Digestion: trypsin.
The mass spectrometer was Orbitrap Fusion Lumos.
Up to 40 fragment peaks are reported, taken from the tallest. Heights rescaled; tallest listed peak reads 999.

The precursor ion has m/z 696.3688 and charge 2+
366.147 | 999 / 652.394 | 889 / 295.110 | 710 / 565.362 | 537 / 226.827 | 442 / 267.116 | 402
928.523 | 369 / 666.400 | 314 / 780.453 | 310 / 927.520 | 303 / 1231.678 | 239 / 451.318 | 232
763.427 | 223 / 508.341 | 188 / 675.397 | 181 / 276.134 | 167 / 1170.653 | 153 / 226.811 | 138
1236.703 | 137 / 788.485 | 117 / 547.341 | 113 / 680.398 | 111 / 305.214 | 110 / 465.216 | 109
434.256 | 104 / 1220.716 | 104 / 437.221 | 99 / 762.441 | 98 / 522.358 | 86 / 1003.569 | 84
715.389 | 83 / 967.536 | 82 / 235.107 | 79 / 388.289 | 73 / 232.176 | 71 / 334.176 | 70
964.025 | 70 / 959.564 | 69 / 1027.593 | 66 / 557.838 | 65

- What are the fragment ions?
  451.318 → y1 +K[TMTpro]
508.341 → y2 +G
565.362 → y3 +G
652.394 → y4 +S
780.453 → y5 +Q
927.520 → y6 +F
295.110 → b2 +MY
366.147 → b3 +A
465.216 → b4 +V
762.441 → y5-H2O
763.427 → y5-NH3
267.116 → a2
437.221 → a4
235.107 → internal YA
276.134 → internal FQ
334.176 → internal YAV
305.214 → whole tag

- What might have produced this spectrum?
  1. MYAVFQSGGK[TMTpro], probability 0.99

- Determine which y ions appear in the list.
  y1, y2, y3, y4, y5 and y6.